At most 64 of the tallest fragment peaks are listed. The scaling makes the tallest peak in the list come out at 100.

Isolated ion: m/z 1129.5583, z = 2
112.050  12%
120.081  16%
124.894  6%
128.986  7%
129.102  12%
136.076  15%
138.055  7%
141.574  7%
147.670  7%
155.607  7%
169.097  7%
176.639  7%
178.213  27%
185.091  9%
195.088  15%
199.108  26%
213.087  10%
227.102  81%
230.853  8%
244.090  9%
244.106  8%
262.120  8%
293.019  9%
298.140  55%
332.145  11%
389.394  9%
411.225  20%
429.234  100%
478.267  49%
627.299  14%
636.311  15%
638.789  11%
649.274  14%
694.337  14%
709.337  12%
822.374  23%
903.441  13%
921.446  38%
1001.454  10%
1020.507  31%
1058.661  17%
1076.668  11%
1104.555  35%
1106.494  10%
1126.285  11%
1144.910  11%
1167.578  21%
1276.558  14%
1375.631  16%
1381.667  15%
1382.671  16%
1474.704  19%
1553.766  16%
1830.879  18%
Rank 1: GHPSSVAGEVVFNTGLGGYPEAI
P(correct): 90%
Alternative assignments: -
Mods: none; Elemental formula: C101H152N26O33; Calculated monoisotopic mass: 2257.1015 Da; Precursor error: +0.2 ppm; Measured neutral mass: 2257.102 Da; Residues the ladder does not order: G1-H2, P3-A7, G8-E9, N13-T14, G15-Y19, P20-I23
Fragment ions:
  120.08 immonium F
  136.08 immonium Y
  195.09 b2
  298.14 internal-PEA
  411.23 y4-H2O
  429.23 y4
  636.31 b7
  822.37 b9
  921.45 b10
  1020.51 b11
  1167.58 b12
  1382.67 b14

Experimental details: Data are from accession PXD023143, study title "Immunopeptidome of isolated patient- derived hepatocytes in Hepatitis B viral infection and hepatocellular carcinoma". Organism(s): Homo sapiens. Sample details: extract: HLA-I bound peptides (immunoprecipitation). Which protease was used? None; the peptides were measured undigested. Spectra were recorded on Orbitrap Fusion Lumos using HCD fragmentation.